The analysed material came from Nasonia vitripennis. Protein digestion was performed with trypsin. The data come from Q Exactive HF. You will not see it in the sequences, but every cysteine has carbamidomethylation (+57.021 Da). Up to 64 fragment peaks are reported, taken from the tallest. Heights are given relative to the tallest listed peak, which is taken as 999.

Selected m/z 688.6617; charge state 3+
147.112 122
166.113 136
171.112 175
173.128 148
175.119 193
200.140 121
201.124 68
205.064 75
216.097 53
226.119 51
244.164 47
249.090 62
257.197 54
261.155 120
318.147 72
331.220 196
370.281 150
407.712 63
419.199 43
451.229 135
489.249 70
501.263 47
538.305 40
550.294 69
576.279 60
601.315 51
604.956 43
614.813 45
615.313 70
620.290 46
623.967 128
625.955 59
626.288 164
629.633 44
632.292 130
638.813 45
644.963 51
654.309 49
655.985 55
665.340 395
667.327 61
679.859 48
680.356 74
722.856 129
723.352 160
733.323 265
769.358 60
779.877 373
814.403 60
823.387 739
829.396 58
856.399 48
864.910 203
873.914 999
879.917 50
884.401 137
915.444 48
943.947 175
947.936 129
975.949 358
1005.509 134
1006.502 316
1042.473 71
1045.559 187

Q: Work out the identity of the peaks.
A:
166.113 y(2)++
171.112 b(2)
175.119 y(1)
205.064 int GM[+15.9949]
249.090 int M[+15.9949]T
318.147 b(3)
331.220 y(2)
407.712 y(7)++
419.199 b(4)
451.229 y(8)++
550.294 y(10)++
614.813 y(11)++
665.340 y(12)++
667.327 parent-CH4SO+++
722.856 y(13)++
723.352 y(13)++ isotope
779.877 y(14)++
823.387 y(15)++
864.910 y(16)-H2O++
873.914 y(16)++
943.947 y(18)-CH4SO++
975.949 y(18)++

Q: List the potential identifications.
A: LGM[+15.9949]TSNDTEVVSPSPSDRR
Assignment confidence: confident